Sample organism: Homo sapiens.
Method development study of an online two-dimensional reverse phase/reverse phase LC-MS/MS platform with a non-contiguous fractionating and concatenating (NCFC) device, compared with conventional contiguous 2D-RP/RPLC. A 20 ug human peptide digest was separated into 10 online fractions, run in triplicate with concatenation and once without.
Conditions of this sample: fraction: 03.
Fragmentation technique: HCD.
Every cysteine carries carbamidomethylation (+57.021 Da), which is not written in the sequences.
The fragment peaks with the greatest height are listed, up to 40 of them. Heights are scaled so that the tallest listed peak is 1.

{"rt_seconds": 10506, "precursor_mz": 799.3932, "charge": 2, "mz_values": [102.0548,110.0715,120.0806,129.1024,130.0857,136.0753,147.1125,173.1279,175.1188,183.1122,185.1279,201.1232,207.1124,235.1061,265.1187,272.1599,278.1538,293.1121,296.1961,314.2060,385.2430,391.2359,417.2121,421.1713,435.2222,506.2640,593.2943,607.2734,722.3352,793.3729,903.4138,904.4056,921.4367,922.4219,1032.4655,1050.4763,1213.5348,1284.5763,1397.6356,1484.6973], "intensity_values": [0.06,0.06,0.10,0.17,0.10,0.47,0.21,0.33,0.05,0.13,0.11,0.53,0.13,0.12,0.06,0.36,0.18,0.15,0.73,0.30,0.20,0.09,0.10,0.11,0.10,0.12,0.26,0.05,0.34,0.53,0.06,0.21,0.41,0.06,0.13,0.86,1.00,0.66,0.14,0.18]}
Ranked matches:
1) ISLAYEQAESDIMK | 0.99
Molecular formula: C69H112N16O25S; Mass error: +0.8 ppm; Explained intensity: 95%; Bond coverage: 13 of 13; Source protein: Sodium/potassium-transporting ATPase subunit alpha-1 (ATP1A1, P05023); Location: 820-833; Observed mass: 1596.772 Da; Residues whose order the peaks leave open: none
Annotated peaks:
y(1) 147.1125
y(2) 278.1538
y(3) 391.2359
y(4) 506.2640
y(5) 593.2943
y(6) 722.3352
y(7) 793.3729
y(8) 921.4367
y(9) 1050.4763
y(10) 1213.5348
y(10)^2 607.2734
y(11) 1284.5763
y(13) 1484.6973
b(2) 201.1232
b(3) 314.2060
b(4) 385.2430
y(1)-H2O 129.1024
y(1)-NH3 130.0857
y(8)-H2O 903.4138
y(8)-NH3 904.4056
y(9)-H2O 1032.4655
b(2)-H2O 183.1122
b(3)-H2O 296.1961
a(2) 173.1279
int LA 185.1279
int AY-CO 207.1124
int AY 235.1061
int YE-CO 265.1187
int SLA 272.1599
int YE 293.1121
int YEQ 421.1713
int SLAY 435.2222
imm E 102.0548
imm Y 136.0753